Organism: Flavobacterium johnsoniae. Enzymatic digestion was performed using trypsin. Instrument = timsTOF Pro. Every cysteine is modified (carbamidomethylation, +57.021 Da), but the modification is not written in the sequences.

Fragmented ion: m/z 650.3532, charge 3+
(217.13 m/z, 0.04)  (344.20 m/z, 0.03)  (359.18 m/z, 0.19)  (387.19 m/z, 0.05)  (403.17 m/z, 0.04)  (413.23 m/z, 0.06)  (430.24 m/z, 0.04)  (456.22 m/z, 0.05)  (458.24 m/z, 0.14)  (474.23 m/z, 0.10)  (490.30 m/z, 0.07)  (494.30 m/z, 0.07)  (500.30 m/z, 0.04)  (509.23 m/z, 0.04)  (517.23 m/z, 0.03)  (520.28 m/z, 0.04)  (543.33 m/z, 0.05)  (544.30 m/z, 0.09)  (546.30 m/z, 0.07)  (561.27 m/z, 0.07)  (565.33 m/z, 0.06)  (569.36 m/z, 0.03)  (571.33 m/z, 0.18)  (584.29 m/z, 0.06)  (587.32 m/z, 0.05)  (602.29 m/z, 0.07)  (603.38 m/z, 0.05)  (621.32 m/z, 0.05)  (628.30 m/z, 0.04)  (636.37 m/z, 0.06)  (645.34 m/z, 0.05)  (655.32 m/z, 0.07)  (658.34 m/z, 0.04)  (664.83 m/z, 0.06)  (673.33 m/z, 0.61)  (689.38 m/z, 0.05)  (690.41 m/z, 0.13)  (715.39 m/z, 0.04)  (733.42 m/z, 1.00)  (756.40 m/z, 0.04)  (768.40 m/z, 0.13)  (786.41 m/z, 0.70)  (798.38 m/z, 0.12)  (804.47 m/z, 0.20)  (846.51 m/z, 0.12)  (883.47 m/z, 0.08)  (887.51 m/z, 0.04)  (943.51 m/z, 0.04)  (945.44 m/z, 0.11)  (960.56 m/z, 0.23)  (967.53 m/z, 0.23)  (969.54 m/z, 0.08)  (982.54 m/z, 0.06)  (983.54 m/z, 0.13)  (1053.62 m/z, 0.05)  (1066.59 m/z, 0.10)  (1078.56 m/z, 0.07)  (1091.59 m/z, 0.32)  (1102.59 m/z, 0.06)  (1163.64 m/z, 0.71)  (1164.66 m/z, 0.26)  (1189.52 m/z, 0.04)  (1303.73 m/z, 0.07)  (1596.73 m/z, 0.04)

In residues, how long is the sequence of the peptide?
The peptide has 17 residues.

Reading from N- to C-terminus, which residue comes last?
Lysine [K].

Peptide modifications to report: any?
The answer is no.

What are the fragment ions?
int. PVYN = 474.23; y4 = 490.30; int. PVYNS = 561.27; b5-18 = 584.29; b5 = 602.29; y5 = 603.38; b11-18^2 = 621.32; a6 = 645.34; b6-18 = 655.32; b12-18^2 = 664.83; b6 = 673.33; y6 = 690.41; b7-18 = 768.40; b7 = 786.41; y7 = 804.47; b8 = 883.47; y8 = 967.53; b9 = 982.54; y9 = 1066.59; y10 = 1163.64

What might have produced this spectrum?
KSWEAAIPVYNSIVLMK (confidence 99%)

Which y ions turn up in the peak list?
y4, y5, y6, y7, y8, y9 and y10.

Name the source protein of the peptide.
Signal peptidase I (BKM63_02345, A0A1J7CBE9), residues 31 to 47; number of other genes with the same peptide: 1.